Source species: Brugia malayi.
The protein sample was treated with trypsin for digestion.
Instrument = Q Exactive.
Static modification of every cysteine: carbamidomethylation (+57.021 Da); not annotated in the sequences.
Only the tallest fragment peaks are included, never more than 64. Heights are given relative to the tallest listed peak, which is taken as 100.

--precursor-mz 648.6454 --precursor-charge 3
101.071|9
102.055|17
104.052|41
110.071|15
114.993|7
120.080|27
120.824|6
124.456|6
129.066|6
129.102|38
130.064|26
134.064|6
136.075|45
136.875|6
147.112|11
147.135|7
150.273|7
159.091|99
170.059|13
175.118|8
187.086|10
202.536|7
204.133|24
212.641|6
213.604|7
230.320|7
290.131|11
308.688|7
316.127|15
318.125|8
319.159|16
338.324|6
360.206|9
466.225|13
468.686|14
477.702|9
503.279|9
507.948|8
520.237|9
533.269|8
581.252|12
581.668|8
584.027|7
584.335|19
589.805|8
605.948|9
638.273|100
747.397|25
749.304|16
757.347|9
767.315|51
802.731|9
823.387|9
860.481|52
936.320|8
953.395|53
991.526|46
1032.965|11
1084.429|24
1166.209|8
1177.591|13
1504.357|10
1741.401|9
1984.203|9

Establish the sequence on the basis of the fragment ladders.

Precursor: m/z 648.6454; charge: 3+; neutral mass: 1942.914 Da.

y-ion series, C-terminus onward, starting at 19.018 (water plus a proton):
y1 147.112: +128.094 = K
y2 204.133: +57.021 = G
y3 319.159: +115.026 = D
y4 466.225: +147.066 = F
y5 581.252: +115.027 = D
y6 638.273: +57.021 = G
y7 767.315: +129.042 = E
y8 953.395: +186.080 = W
y9 1084.429: +131.034 = M
From the final y ion to the full peptide (MH+): 859.49 = an unassigned stretch

From the N-terminus, the b series, with one proton (1.007) as its origin:
b? 584.335: +583.328 = an unassigned stretch
b? 747.397: +163.062 = Y
b? 860.481: +113.084 = L/I
b? 991.526: +131.045 = M
b? 1177.591: +186.065 = W

From these steps alone: <gap 583.328>YLMWEGDFDGK. L = Leu or Ile.

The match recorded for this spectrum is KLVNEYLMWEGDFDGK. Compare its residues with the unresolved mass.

- KLVNE: calculated 583.333, observed 583.328
Its calculated mass is 1942.913 Da, and the precursor gives 1942.914.

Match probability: 99%
Fragment assignments: 102.055 -> imm E, 104.052 -> imm M, 120.080 -> imm F, 129.102 -> y1-H2O, 136.075 -> imm Y, 147.112 -> y1, 159.091 -> imm W, 204.133 -> y2, 290.131 -> int MW-CO, 316.127 -> int WE, 318.125 -> int MW, 319.159 -> y3, 466.225 -> y4, 468.686 -> y8-NH3++, 520.237 -> int NEYL, 581.252 -> y5, 584.335 -> b5, 638.273 -> y6, 747.397 -> b6, 749.304 -> y7-H2O, 767.315 -> y7, 860.481 -> b7, 953.395 -> y8, 991.526 -> b8, 1084.429 -> y9, 1177.591 -> b9